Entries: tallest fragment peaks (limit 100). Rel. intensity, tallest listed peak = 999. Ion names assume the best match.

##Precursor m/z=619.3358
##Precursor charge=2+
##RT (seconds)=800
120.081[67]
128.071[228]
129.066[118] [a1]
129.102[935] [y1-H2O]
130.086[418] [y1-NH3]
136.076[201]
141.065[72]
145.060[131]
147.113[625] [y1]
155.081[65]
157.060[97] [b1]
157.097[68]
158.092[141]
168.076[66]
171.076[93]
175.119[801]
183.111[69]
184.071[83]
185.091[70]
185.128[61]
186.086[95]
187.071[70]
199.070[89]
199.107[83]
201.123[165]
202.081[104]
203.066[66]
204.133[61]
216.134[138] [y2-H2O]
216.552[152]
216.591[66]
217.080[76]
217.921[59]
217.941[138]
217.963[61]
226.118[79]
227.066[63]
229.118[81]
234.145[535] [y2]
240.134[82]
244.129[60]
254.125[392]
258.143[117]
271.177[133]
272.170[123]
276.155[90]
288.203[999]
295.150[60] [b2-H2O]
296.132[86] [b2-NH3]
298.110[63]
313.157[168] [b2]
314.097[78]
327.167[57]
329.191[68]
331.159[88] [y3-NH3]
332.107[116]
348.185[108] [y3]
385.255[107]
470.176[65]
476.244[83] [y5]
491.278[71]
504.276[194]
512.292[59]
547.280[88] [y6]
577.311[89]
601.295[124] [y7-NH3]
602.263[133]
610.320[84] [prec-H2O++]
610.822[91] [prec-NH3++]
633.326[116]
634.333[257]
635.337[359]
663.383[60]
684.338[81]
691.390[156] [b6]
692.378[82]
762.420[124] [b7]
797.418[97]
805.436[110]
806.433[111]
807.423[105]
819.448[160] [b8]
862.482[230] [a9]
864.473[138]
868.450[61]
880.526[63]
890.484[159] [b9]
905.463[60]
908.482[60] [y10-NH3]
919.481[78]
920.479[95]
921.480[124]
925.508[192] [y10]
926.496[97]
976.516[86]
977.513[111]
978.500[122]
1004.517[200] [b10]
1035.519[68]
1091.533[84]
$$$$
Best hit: (ac)-NRPPLAAGANSK (confidence 0.90)
Modified residues: acetylation on the N-terminus; Formula: C52H88N18O17; Calculated monoisotopic mass: 1236.6575 Da; From protein: Lamina-associated polypeptide 2, isoforms alpha/zeta (Tmpo, Q61033); Protein positions: 49-60; Organism: Mus musculus; Neutral mass: 1236.657 Da

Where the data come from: The biological source of the sample is Mus musculus. Sample conditions: strain: E14 embryonic stem cells; material: cells; treatment: control: 3HA tag only (empty pCAG-3HA); extract: anti-HA immunoprecipitation. Proteins were cut into peptides with trypsin. The measurements used Q Exactive as the mass spectrometer and HCD for fragmentation.